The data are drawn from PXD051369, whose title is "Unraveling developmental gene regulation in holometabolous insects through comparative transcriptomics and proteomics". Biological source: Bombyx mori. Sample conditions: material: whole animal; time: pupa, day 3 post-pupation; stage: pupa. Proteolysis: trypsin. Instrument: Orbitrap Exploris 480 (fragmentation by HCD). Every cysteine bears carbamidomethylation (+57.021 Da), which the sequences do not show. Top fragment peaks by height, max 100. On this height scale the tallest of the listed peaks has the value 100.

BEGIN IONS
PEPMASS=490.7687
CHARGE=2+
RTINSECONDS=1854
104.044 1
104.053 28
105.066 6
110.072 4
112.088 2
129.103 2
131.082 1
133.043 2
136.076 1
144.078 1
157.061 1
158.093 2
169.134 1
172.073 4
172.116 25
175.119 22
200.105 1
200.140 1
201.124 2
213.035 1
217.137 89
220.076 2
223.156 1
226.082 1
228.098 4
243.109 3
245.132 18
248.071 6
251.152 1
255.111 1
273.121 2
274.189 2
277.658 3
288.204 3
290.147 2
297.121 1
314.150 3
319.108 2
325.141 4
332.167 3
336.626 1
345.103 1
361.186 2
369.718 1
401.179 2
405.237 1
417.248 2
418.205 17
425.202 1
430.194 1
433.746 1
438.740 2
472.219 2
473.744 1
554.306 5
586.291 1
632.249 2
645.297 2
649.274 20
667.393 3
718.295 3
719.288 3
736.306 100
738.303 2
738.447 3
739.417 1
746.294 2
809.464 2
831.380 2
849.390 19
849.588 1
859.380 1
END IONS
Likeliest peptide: NGAALHEIR
Match probability: 0.90
Modified residues: none
Formula: C41H69N15O13
Bond coverage: 8 of 8
Observed mass: 979.523 Da
Matched peaks: H immonium = 110.072; R-NH3 immonium = 112.088; a2 = 144.078; y1-NH3 = 158.093; b2 = 172.073; y1 = 175.119; b3-NH3 = 226.082; b3 = 243.109; y4^2+ = 277.658; y2 = 288.204; b4-NH3 = 297.121; b4 = 314.150; y6^2+ = 369.718; y7^2+ = 405.237; y3 = 417.248; y8^2+ = 433.746; y4 = 554.306; y5 = 667.393; y7 = 809.464